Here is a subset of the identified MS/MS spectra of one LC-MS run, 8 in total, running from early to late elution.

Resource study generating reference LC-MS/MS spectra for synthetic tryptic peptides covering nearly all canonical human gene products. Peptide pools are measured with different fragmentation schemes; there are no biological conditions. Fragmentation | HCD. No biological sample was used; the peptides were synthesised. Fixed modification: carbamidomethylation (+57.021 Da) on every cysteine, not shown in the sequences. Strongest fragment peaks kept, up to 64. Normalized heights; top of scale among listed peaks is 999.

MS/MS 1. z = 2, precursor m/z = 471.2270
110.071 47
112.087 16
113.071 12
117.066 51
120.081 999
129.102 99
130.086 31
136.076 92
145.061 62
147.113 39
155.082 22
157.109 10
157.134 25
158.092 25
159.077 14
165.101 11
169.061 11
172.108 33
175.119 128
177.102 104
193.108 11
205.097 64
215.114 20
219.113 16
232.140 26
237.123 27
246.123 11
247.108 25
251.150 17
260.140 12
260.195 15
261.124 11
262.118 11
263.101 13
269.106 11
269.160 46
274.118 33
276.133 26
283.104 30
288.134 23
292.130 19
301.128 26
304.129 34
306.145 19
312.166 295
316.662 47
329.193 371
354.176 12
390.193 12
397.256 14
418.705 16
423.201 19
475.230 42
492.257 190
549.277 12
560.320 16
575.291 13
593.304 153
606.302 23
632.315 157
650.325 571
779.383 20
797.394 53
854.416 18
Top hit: SGFGTYPGR
Confidence: 99%
Observed mass: 940.439 Da | Stretches of unproven order: none
Ions assigned:
110.071 47 ?
112.087 16 imm R-17
113.071 12 ?
117.066 51 a2
120.081 999 imm F
129.102 99 ?
130.086 31 ?
136.076 92 imm Y
145.061 62 b2
147.113 39 ?
155.082 22 int PG
157.109 10 y1-18
157.134 25 ?
158.092 25 y1-17
159.077 14 int GT
165.101 11 ?
169.061 11 ?
172.108 33 ?
175.119 128 y1
177.102 104 int GF-28
193.108 11 ?
205.097 64 int GF
215.114 20 y2-17
219.113 16 ?
232.140 26 y2
237.123 27 ?
246.123 11 ?
247.108 25 ?
251.150 17 ?
260.140 12 ?
260.195 15 ?
261.124 11 int YP
262.118 11 int GFG
263.101 13 ?
269.106 11 ?
269.160 46 ?
274.118 33 b3-18
276.133 26 ?
283.104 30 ?
288.134 23 int FGT-18
292.130 19 b3
301.128 26 ?
304.129 34 ?
306.145 19 int FGT
312.166 295 y3-17
316.662 47 y6-18(2+)
329.193 371 y3
354.176 12 ?
390.193 12 y7-18(2+)
397.256 14 ?
418.705 16 y8-18(2+)
423.201 19 ?
475.230 42 y4-17
492.257 190 y4
549.277 12 ?
560.320 16 ?
575.291 13 y5-18
593.304 153 y5
606.302 23 ?
632.315 157 y6-18
650.325 571 y6
779.383 20 y7-18
797.394 53 y7
854.416 18 y8

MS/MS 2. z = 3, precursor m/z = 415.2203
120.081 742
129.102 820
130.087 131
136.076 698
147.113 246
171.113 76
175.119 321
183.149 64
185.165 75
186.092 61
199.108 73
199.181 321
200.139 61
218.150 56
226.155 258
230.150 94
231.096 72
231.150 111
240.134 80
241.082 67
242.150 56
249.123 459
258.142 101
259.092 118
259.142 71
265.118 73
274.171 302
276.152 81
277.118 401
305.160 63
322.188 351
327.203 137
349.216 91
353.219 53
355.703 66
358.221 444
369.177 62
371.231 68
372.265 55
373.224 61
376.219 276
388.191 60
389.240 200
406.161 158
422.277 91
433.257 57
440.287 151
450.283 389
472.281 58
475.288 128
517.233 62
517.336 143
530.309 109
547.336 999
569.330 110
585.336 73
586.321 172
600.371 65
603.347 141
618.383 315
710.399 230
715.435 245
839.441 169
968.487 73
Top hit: KFEEYPKFR
Confidence: 99%
Observed mass: 1242.639 Da | Stretches of unproven order: K1-F2
Ions assigned:
120.081 742 imm F
129.102 820 ?
130.087 131 ?
136.076 698 imm Y
147.113 246 ?
171.113 76 ?
175.119 321 y1
183.149 64 ?
185.165 75 ?
186.092 61 ?
199.108 73 ?
199.181 321 ?
200.139 61 ?
218.150 56 ?
226.155 258 ?
230.150 94 ?
231.096 72 ?
231.150 111 ?
240.134 80 ?
241.082 67 ?
242.150 56 ?
249.123 459 ?
258.142 101 ?
259.092 118 ?
259.142 71 b2-17
265.118 73 ?
274.171 302 y4(2+)
276.152 81 ?
277.118 401 ?
305.160 63 y2-17
322.188 351 y2
327.203 137 ?
349.216 91 ?
353.219 53 ?
355.703 66 y5(2+)
358.221 444 ?
369.177 62 ?
371.231 68 ?
372.265 55 ?
373.224 61 int PKF
376.219 276 ?
388.191 60 b3-17
389.240 200 ?
406.161 158 int FEE
422.277 91 ?
433.257 57 y3-17
440.287 151 ?
450.283 389 y3
472.281 58 ?
475.288 128 ?
517.233 62 b4-17
517.336 143 ?
530.309 109 y4-17
547.336 999 y4
569.330 110 ?
585.336 73 ?
586.321 172 ?
600.371 65 ?
603.347 141 ?
618.383 315 ?
710.399 230 y5
715.435 245 ?
839.441 169 y6
968.487 73 y7

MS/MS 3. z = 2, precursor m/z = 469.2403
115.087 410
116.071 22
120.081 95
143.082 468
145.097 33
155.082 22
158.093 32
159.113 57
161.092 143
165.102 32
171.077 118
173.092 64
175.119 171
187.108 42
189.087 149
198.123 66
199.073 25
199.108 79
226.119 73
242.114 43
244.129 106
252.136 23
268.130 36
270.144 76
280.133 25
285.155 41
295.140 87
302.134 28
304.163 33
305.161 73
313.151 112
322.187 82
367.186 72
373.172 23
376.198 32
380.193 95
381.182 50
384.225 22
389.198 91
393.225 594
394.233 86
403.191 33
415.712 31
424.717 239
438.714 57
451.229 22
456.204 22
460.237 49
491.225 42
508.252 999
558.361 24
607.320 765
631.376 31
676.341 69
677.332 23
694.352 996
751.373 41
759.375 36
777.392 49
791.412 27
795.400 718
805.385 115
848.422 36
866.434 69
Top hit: AATSVDAFR
Confidence: 99%
Observed mass: 936.466 Da | Stretches of unproven order: none
Ions assigned:
115.087 410 a2
116.071 22 ?
120.081 95 imm F
143.082 468 b2
145.097 33 int AT-28
155.082 22 int AT-18
158.093 32 y1-17
159.113 57 int SV-28
161.092 143 int TS-28
165.102 32 ?
171.077 118 int TS-18
173.092 64 int AT
175.119 171 y1
187.108 42 int SV
189.087 149 int TS
198.123 66 ?
199.073 25 ?
199.108 79 ?
226.119 73 b3-18
242.114 43 ?
244.129 106 b3
252.136 23 ?
268.130 36 ?
270.144 76 ?
280.133 25 ?
285.155 41 ?
295.140 87 ?
302.134 28 int SVD
304.163 33 y5(2+)
305.161 73 y2-17
313.151 112 b4-18
322.187 82 y2
367.186 72 ?
373.172 23 int SVDA
376.198 32 y3-17
380.193 95 ?
381.182 50 ?
384.225 22 ?
389.198 91 y7-18(2+)
393.225 594 y3
394.233 86 ?
403.191 33 ?
415.712 31 ?
424.717 239 y8-18(2+)
438.714 57 ?
451.229 22 ?
456.204 22 ?
460.237 49 p-18(2+)
491.225 42 y4-17
508.252 999 y4
558.361 24 ?
607.320 765 y5
631.376 31 ?
676.341 69 y6-18
677.332 23 y6-17
694.352 996 y6
751.373 41 ?
759.375 36 ?
777.392 49 y7-18
791.412 27 ?
795.400 718 y7
805.385 115 ?
848.422 36 y8-18
866.434 69 y8

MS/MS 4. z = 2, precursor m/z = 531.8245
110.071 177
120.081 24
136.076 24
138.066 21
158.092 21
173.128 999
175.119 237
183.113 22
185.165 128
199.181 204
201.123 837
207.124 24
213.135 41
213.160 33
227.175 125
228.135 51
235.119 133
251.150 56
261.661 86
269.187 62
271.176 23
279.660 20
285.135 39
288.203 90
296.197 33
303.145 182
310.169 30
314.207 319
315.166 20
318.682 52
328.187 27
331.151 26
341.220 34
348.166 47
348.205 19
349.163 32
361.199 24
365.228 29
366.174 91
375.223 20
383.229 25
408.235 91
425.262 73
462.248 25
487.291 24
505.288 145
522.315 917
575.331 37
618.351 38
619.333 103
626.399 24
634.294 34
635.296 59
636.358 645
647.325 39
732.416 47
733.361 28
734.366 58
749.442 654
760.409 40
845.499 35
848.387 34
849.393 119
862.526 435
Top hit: SLLLNPHLR
Confidence: 99%
Observed mass: 1061.634 Da | Stretches of unproven order: S1-L2
Ions assigned:
110.071 177 imm H
120.081 24 ?
136.076 24 ?
138.066 21 ?
158.092 21 y1-17
173.128 999 a2
175.119 237 y1
183.113 22 b2-18
185.165 128 ?
199.181 204 int LL-28
201.123 837 b2
207.124 24 int PH-28
213.135 41 ?
213.160 33 ?
227.175 125 int LL
228.135 51 int LN
235.119 133 int PH
251.150 56 int HL
261.661 86 y4(2+)
269.187 62 ?
271.176 23 y2-17
279.660 20 ?
285.135 39 ?
288.203 90 y2
296.197 33 b3-18
303.145 182 ?
310.169 30 y5-17(2+)
314.207 319 b3
315.166 20 ?
318.682 52 y5(2+)
328.187 27 ?
331.151 26 ?
341.220 34 int LLN
348.166 47 ?
348.205 19 int PHL
349.163 32 int NPH
361.199 24 ?
365.228 29 ?
366.174 91 ?
375.223 20 y6(2+)
383.229 25 ?
408.235 91 y3-17
425.262 73 y3
462.248 25 int LNPH
487.291 24 ?
505.288 145 y4-17
522.315 917 y4
575.331 37 ?
618.351 38 ?
619.333 103 y5-17
626.399 24 ?
634.294 34 ?
635.296 59 ?
636.358 645 y5
647.325 39 ?
732.416 47 y6-17
733.361 28 ?
734.366 58 ?
749.442 654 y6
760.409 40 ?
845.499 35 y7-17
848.387 34 ?
849.393 119 ?
862.526 435 y7
Further peaks fit a co-eluting peptide: VIDVGSEWR (2+, m/z 530.77): 213.160 (b2) | 328.187 (b3) | 361.199 (y2) | 634.294 (y5) | 733.361 (y6) | 848.387 (y7)

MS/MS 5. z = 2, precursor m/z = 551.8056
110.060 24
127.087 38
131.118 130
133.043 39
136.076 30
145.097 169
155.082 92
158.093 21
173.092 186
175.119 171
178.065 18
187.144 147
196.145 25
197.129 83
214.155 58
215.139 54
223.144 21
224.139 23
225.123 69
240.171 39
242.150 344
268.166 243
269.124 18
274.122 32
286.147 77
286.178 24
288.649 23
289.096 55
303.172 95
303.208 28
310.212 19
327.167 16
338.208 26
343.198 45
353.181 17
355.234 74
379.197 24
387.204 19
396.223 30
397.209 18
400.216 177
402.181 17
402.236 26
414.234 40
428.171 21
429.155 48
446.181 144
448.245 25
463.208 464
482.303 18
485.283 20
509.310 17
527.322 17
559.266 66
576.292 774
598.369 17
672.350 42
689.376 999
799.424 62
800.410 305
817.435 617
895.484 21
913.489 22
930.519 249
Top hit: ATLQLLCQR
Confidence: 99%
Observed mass: 1101.597 Da | Stretches of unproven order: A1-T2, C7-Q8
Ions assigned:
110.060 24 ?
127.087 38 ?
131.118 130 ?
133.043 39 imm C(cam)
136.076 30 ?
145.097 169 a2
155.082 92 b2-18
158.093 21 y1-17
173.092 186 b2
175.119 171 y1
178.065 18 ?
187.144 147 int TL-28
196.145 25 ?
197.129 83 int TL-18
214.155 58 int LQ-28
215.139 54 int TL
223.144 21 ?
224.139 23 ?
225.123 69 ?
240.171 39 ?
242.150 344 int LQ
268.166 243 b3-18
269.124 18 ?
274.122 32 int LC
286.147 77 y2-17
286.178 24 b3
288.649 23 y4(2+)
289.096 55 int CQ
303.172 95 ?
303.208 28 ?
310.212 19 ?
327.167 16 ?
338.208 26 ?
343.198 45 int TLQ
353.181 17 ?
355.234 74 int LQL
379.197 24 ?
387.204 19 int LLC
396.223 30 b4-18
397.209 18 b4-17
400.216 177 ?
402.181 17 int LCQ
402.236 26 ?
414.234 40 b4
428.171 21 ?
429.155 48 ?
446.181 144 y3-17
448.245 25 ?
463.208 464 y3
482.303 18 ?
485.283 20 ?
509.310 17 b5-18
527.322 17 b5
559.266 66 y4-17
576.292 774 y4
598.369 17 ?
672.350 42 y5-17
689.376 999 y5
799.424 62 ?
800.410 305 y6-17
817.435 617 y6
895.484 21 ?
913.489 22 y7-17
930.519 249 y7

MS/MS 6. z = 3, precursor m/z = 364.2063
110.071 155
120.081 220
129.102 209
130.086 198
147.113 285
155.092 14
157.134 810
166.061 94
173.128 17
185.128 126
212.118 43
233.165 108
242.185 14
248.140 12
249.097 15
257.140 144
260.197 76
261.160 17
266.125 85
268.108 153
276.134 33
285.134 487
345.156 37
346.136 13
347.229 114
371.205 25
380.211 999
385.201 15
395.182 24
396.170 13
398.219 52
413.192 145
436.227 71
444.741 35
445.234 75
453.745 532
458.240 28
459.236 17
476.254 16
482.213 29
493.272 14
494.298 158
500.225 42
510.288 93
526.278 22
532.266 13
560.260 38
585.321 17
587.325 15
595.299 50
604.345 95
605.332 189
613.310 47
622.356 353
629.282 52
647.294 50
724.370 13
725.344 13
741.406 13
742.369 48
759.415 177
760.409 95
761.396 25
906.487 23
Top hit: ALFHQFSLK
Confidence: 99%
Observed mass: 1089.597 Da | Stretches of unproven order: none
Ions assigned:
110.071 155 imm H
120.081 220 imm F
129.102 209 y1-18
130.086 198 y1-17
147.113 285 y1
155.092 14 ?
157.134 810 a2
166.061 94 ?
173.128 17 ?
185.128 126 b2
212.118 43 ?
233.165 108 int LF-28
242.185 14 y2-18
248.140 12 int QF-28
249.097 15 ?
257.140 144 int FH-28
260.197 76 y2
261.160 17 int LF
266.125 85 int HQ
268.108 153 ?
276.134 33 int QF
285.134 487 int FH
345.156 37 ?
346.136 13 ?
347.229 114 y3
371.205 25 y6-18(2+)
380.211 999 y6(2+)
385.201 15 ?
395.182 24 ?
396.170 13 ?
398.219 52 int LFH
413.192 145 int FHQ
436.227 71 ?
444.741 35 y7-18(2+)
445.234 75 y7-17(2+)
453.745 532 y7(2+)
458.240 28 ?
459.236 17 ?
476.254 16 int QFSL
482.213 29 ?
493.272 14 ?
494.298 158 y4
500.225 42 int HQFS
510.288 93 y8(2+)
526.278 22 int LFHQ
532.266 13 ?
560.260 38 int FHQF
585.321 17 ?
587.325 15 ?
595.299 50 ?
604.345 95 y5-18
605.332 189 y5-17
613.310 47 ?
622.356 353 y5
629.282 52 ?
647.294 50 ?
724.370 13 ?
725.344 13 ?
741.406 13 y6-18
742.369 48 ?
759.415 177 y6
760.409 95 ?
761.396 25 ?
906.487 23 y7

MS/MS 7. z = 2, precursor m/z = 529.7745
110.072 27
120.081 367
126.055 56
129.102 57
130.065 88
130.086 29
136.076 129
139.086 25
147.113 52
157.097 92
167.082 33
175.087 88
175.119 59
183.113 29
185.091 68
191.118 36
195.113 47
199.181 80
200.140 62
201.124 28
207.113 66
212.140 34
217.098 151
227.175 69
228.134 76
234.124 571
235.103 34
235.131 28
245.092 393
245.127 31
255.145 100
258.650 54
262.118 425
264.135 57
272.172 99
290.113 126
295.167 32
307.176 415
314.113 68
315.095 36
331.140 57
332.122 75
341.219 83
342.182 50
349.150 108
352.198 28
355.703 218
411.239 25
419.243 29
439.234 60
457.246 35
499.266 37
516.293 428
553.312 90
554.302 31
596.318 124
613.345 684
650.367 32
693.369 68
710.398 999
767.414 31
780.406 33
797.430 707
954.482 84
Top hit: NFSPPPFPR
Confidence: 99%
Observed mass: 1057.534 Da | Stretches of unproven order: N1-F2
Ions assigned:
110.072 27 ?
120.081 367 imm F
126.055 56 ?
129.102 57 ?
130.065 88 ?
130.086 29 ?
136.076 129 ?
139.086 25 ?
147.113 52 ?
157.097 92 int SP-28
167.082 33 int SP-18
175.087 88 ?
175.119 59 y1
183.113 29 ?
185.091 68 int SP
191.118 36 ?
195.113 47 int PP
199.181 80 ?
200.140 62 ?
201.124 28 ?
207.113 66 ?
212.140 34 ?
217.098 151 ?
227.175 69 ?
228.134 76 ?
234.124 571 a2
235.103 34 ?
235.131 28 ?
245.092 393 b2-17
245.127 31 int PF
255.145 100 y2-17
258.650 54 y4(2+)
262.118 425 b2
264.135 57 ?
272.172 99 y2
290.113 126 ?
295.167 32 ?
307.176 415 y5(2+)
314.113 68 ?
315.095 36 ?
331.140 57 b3-18
332.122 75 b3-17
341.219 83 ?
342.182 50 int PPF
349.150 108 b3
352.198 28 ?
355.703 218 y6(2+)
411.239 25 ?
419.243 29 y3
439.234 60 int PPPF
457.246 35 ?
499.266 37 y4-17
516.293 428 y4
553.312 90 ?
554.302 31 ?
596.318 124 y5-17
613.345 684 y5
650.367 32 ?
693.369 68 y6-17
710.398 999 y6
767.414 31 ?
780.406 33 y7-17
797.430 707 y7
954.482 84 ?

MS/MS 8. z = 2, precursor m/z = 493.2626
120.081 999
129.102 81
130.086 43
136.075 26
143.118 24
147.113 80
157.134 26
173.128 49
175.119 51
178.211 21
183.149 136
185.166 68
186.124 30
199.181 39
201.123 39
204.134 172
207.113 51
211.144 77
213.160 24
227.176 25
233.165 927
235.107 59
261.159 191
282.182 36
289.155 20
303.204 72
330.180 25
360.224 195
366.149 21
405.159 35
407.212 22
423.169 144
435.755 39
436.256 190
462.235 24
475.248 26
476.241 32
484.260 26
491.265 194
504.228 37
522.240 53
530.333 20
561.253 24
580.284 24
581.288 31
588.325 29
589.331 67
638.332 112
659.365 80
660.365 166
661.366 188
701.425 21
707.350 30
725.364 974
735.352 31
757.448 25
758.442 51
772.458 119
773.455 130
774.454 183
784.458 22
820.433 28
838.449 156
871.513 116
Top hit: FLSFMGVGK
Confidence: 99%
Observed mass: 984.511 Da | Stretches of unproven order: none
Ions assigned:
120.081 999 imm F
129.102 81 y1-18
130.086 43 y1-17
136.075 26 ?
143.118 24 ?
147.113 80 y1
157.134 26 ?
173.128 49 int LS-28
175.119 51 ?
178.211 21 ?
183.149 136 ?
185.166 68 ?
186.124 30 y2-18
199.181 39 ?
201.123 39 int LS
204.134 172 y2
207.113 51 int SF-28
211.144 77 ?
213.160 24 ?
227.176 25 ?
233.165 927 a2
235.107 59 int SF
261.159 191 b2
282.182 36 ?
289.155 20 ?
303.204 72 y3
330.180 25 b3-18
360.224 195 y4
366.149 21 int SFM
405.159 35 ?
407.212 22 ?
423.169 144 int SFMG
435.755 39 ?
436.256 190 ?
462.235 24 ?
475.248 26 ?
476.241 32 ?
484.260 26 p-18(2+)
491.265 194 y5
504.228 37 ?
522.240 53 ?
530.333 20 ?
561.253 24 ?
580.284 24 ?
581.288 31 ?
588.325 29 ?
589.331 67 ?
638.332 112 y6
659.365 80 ?
660.365 166 ?
661.366 188 ?
701.425 21 ?
707.350 30 y7-18
725.364 974 y7
735.352 31 ?
757.448 25 ?
758.442 51 ?
772.458 119 ?
773.455 130 ?
774.454 183 ?
784.458 22 ?
820.433 28 y8-18
838.449 156 y8
871.513 116 ?